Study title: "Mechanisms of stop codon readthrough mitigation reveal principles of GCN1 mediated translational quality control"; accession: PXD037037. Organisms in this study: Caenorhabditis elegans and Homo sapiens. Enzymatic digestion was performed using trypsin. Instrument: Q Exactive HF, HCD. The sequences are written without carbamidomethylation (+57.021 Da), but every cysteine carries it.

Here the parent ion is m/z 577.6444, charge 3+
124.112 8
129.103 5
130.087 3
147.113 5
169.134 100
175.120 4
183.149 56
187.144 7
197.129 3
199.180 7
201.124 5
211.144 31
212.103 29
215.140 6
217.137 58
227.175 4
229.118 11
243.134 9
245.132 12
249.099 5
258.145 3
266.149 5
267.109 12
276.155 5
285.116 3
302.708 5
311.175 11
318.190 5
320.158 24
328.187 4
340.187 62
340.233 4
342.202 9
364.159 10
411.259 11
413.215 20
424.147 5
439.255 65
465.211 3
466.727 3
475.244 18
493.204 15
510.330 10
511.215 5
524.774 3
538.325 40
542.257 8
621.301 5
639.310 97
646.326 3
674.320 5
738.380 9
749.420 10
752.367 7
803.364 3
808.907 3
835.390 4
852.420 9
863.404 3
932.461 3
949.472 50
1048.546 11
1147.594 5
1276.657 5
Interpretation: LMPIEVVPNVPEHEK - secure, 99%
PTMs: none
Molecular formula: C78H127N19O23S
Theoretical neutral mass: 1729.9073 Da
Precursor error: +2.4 ppm
Backbone bonds with an ion: 11 of 14
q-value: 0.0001
Source protein: Large ribosomal subunit protein mL49 (mrpl-49, Q21939)
Position in protein: 62-76
Residues whose order the peaks leave open: L1-M2, P3-I4, E5-V6
Interpreted peaks: 129.103 (y1-H2O), 130.087 (y1-NH3), 147.113 (y1), 217.137 (a2), 245.132 (b2), 258.145 (y2-H2O), 276.155 (y2), 320.158 (y5^2), 328.187 (internal EVV), 340.187 (internal PIE), 342.202 (internal IEV), 364.159 (internal PEH), 413.215 (y3), 439.255 (internal PIEV), 466.727 (y8-NH3^2), 475.244 (y8^2), 493.204 (internal PEHE), 524.774 (y9^2), 538.325 (internal PIEVV), 542.257 (y4), 621.301 (y5-H2O), 639.310 (y5), 738.380 (y6), 835.390 (y7-NH3), 852.420 (y7), 949.472 (y8), 1048.546 (y9), 1276.657 (y11)